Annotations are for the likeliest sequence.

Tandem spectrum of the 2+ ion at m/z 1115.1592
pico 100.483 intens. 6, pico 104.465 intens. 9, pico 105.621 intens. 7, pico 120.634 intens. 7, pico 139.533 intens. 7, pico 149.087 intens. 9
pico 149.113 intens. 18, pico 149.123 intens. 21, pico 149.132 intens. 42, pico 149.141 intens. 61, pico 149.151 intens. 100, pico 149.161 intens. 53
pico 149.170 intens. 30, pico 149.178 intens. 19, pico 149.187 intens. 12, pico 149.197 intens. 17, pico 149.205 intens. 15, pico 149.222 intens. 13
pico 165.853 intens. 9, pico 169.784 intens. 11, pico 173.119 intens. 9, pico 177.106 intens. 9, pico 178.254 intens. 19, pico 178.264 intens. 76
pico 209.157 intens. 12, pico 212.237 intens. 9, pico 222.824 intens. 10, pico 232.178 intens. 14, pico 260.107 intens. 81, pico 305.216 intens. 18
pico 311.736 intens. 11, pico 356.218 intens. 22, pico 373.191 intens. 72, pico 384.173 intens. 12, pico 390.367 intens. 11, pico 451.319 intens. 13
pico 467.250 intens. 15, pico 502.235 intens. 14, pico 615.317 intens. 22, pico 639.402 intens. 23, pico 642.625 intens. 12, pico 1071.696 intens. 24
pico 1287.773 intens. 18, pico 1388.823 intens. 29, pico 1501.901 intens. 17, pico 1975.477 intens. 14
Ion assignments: 451.319 (y1), 639.402 (y3), 1071.696 (y4), 1287.773 (y6), 1388.823 (y7), 1501.901 (y8), 260.107 (b2), 373.191 (b3), 615.317 (b5), 356.218 (int LLE), 305.216 (whole tag)
Candidate: MQLLEIITTDK[TMTpro]TSK[TMTpro] (prob. 0.99)
Formula: C86[13C]14H175N19[15N]4O30S
Mass error: +4.1 ppm
Organism: Mus musculus
Observed mass: 2228.304 Da
Order not fixed by the main ion series: M1-Q2, L4-E5, T9-D10, T12-S13

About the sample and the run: The sample under study is from Mus musculus. Sample conditions: material: heart. Peptides were produced with trypsin as the protease. Setup: Orbitrap Fusion Lumos, HCD.